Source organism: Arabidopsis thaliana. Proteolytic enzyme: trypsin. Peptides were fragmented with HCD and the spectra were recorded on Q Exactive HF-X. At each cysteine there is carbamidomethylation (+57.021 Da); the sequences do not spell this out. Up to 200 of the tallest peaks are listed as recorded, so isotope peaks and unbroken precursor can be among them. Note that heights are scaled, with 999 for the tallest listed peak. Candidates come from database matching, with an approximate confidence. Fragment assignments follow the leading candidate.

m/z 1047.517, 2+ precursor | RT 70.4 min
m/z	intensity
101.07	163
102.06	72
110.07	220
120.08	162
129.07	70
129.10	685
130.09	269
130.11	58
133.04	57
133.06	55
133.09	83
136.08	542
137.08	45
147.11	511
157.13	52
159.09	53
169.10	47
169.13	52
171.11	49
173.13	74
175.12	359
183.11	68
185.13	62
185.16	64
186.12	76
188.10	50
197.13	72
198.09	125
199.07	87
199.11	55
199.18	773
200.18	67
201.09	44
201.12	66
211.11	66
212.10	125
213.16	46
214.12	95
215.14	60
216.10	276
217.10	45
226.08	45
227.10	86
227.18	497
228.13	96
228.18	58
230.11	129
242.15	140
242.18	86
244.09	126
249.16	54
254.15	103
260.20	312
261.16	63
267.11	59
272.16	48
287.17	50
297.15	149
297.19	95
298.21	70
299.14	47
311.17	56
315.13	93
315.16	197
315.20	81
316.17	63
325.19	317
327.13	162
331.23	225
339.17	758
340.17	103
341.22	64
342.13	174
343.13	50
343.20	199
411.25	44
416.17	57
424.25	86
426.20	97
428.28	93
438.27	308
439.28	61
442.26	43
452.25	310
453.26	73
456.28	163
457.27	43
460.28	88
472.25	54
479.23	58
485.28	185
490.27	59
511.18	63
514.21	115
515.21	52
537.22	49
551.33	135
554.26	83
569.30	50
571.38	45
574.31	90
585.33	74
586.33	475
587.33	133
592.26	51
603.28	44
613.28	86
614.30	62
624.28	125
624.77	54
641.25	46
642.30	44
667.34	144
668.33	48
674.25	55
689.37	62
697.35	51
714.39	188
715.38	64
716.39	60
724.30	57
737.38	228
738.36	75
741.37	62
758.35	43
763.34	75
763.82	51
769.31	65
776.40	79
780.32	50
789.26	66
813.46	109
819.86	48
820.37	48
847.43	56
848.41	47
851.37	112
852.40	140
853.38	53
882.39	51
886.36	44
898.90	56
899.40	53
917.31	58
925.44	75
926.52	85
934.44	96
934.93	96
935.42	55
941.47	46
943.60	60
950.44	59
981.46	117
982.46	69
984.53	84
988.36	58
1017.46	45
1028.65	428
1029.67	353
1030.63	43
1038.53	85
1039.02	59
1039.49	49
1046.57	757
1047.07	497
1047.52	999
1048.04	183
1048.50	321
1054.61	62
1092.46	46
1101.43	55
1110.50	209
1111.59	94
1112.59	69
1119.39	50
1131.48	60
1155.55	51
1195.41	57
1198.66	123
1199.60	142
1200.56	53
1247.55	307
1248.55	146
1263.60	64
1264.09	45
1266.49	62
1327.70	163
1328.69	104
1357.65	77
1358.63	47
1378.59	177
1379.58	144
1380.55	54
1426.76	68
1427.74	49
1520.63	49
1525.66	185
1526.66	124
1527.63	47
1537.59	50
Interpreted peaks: prec 2+ 1047.52; a2 199.18; y1-H2O 129.10; Y immonium 136.08; y1 147.11; b2 227.18; y2 260.20; b5-H2O 438.27; y10 1247.55; y1-NH3 130.09; y6 737.38; y3 331.23; H immonium 110.07; y9 1110.50; int. IAGT 343.20; y12 1525.66; y11 1378.59; b5 456.28; F immonium 120.08; y10 13C 1248.55; y7 852.40; int. AGT 230.11; int. AGT-H2O 212.10; y10 2+ 624.28; y12 13C 1526.66; y8 981.46; int. GTI-H2O 254.15; y16 2+ 934.44; y16 2+ 13C 934.93; y4 460.28; b9 984.53; b12 1357.65; y16-H2O 2+ 925.44; y12 2+ 763.34; E immonium 102.06; b3 298.21; y8 13C 982.46; a2 13C 200.18; int. HEED 511.18; b5-H2O 13C 439.28; y1-H2O 13C 130.11; b15 2+ 882.39; int. GTI 272.16; Y immonium 13C 137.08; y4-H2O 442.26
Candidate sequences:
* LIAGTIFMHEEDYNEALK, 99%
Modified residues: none
Explained intensity: 37%
Bond coverage: 14 of 17
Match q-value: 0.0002
Species: Arabidopsis thaliana
Observed mass: 2093.019 Da
Order not fixed by the main ion series: G4-T5, Y13-N14